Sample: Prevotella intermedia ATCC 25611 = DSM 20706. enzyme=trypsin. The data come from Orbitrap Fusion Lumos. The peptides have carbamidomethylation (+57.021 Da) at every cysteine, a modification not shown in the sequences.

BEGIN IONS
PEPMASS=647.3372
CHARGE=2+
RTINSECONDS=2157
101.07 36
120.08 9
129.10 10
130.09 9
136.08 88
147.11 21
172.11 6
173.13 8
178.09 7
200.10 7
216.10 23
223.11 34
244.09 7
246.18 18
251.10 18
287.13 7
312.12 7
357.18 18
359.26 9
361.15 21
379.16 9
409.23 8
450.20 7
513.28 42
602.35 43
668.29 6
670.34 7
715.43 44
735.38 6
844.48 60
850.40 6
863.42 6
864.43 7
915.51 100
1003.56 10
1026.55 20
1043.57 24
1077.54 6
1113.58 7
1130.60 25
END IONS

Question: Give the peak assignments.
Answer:
| m/z | ion |
|---|---|
| 147.11 | y1 +K |
| 246.18 | y2 +V |
| 359.26 | y3 +L |
| 602.35 | y5 +NE |
| 715.43 | y6 +I |
| 844.48 | y7 +E |
| 915.51 | y8 +A |
| 1043.57 | y9 +Q |
| 1130.60 | y10 +S |
| 251.10 | b2 +YS |
| 379.16 | b3 +Q |
| 450.20 | b4 +A |
| 129.10 | y1-H2O |
| 130.09 | y1-NH3 |
| 1026.55 | y9-NH3 |
| 513.28 | y9-H2O^2 |
| 1113.58 | y10-NH3 |
| 361.15 | b3-H2O |
| 223.11 | a2 |
| 172.11 | internal QA-CO |
| 200.10 | internal QA |
| 216.10 | internal SQ |
| 244.09 | internal NE |
| 287.13 | internal SQA |
| 357.18 | internal EIN |
| 101.07 | Q immonium |
| 136.08 | Y immonium |

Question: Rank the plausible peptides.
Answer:
#1 YSQAEINELVK, secure